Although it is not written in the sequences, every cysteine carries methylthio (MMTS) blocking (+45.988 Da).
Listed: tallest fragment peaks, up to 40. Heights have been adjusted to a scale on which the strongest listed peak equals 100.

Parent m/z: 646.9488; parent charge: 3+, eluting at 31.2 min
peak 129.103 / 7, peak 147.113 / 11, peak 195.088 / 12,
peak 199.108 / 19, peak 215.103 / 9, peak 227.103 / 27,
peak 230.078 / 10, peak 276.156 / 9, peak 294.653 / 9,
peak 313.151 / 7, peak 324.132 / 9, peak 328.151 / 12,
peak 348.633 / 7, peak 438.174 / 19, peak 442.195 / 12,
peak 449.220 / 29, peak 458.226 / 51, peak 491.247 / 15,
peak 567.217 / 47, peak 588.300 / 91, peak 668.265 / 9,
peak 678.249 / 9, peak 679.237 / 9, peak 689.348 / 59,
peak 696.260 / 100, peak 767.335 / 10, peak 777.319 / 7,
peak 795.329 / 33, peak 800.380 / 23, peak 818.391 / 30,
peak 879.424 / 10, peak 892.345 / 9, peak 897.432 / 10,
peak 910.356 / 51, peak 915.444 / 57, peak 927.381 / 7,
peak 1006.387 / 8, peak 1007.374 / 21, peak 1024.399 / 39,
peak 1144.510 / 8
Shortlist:
1. HGENEEVDNPETPSQEK - very strong
Mods: none
Formula: C78H119N23O35
Matched intensity: 98%
Cleavages seen: 14 of 16
Peak identities: 696.26 b6, 588.30 y5, 689.35 y6, 915.44 y8, 910.36 b8, 458.23 y8(2+), 567.22 b5, 1024.40 b9, 795.33 b7, 818.39 y7, 449.22 y8-H2O(2+), 227.10 internal PE, 800.38 y7-H2O, 1007.37 b9-NH3, 438.17 b4, 199.11 internal TP, 491.25 y4, 442.20 internal NPET, 328.15 internal PET, 195.09 b2, 147.11 y1, 230.08 internal DN, 897.43 y8-H2O, 767.34 a7, 678.25 b6-H2O, 679.24 b6-NH3, 294.65 y5(2+), 215.10 internal VD, 892.35 b8-H2O, 668.27 a6, 324.13 b3, 276.16 y2, 1144.51 y10, 1006.39 b9-H2O, 777.32 b7-H2O, 313.15 internal PSQ, 129.10 y1-H2O, 348.63 b6(2+)

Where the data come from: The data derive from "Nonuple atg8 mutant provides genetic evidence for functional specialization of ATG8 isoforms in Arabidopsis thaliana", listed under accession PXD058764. Species: Arabidopsis thaliana. Sample conditions: strain: Col-0; material: seedlings, 7-day-old; extract: streptavidin pull-down of biotinylated proteins, on-bead trypsin digest. Cleaved with trypsin. The spectra come from Orbitrap Exploris 480, and fragmentation was by HCD.